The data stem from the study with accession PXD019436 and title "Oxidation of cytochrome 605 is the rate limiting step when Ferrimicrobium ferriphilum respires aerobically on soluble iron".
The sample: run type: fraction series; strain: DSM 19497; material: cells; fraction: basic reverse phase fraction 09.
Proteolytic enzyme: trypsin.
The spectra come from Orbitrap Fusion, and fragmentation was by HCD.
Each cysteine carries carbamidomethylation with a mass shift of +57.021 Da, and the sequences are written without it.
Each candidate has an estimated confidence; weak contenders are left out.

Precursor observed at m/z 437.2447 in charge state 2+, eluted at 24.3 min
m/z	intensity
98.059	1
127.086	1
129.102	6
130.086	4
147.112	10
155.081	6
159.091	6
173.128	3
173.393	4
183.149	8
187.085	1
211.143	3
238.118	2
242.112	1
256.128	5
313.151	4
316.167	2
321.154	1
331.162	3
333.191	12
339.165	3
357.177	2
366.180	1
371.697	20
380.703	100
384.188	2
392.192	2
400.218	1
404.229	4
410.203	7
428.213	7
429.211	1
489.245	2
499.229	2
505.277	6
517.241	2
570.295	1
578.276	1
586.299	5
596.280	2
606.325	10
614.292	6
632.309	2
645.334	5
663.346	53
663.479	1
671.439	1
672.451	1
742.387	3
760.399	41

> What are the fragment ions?
127.086 = PG-28 internal; 129.102 = y1-18; 130.086 = y1-17; 147.112 = y1; 155.081 = PG internal; 159.091 = Imm-W; 183.149 = a2; 211.143 = b2; 238.118 = PGT-18 internal; 256.128 = PGT internal; 316.167 = y2-17; 331.162 = GTTA internal; 333.191 = y2; 357.177 = PGTT internal; 371.697 = y7-18(2+); 380.703 = y7(2+); 404.229 = y3; 428.213 = PGTTA internal; 505.277 = y4; 606.325 = y5; 614.292 = PGTTAW internal; 645.334 = y6-18; 663.346 = y6; 742.387 = y7-18; 760.399 = y7

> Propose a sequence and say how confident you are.
LPGTTAWK, 0.99

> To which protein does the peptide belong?
N,N-dimethylformamidase beta subunit-like C-terminal domain-containing protein (FEAC_25180, A0A0D8FRJ6), residues 80 to 87.

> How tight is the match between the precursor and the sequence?
Taking 437.2451 as the calculated m/z, the error equals -0.9 ppm.

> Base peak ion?
The ion y7(2+) gives the peak at m/z 380.703; it corresponds to the last 7 residues (PGTTAWK), charge 2+.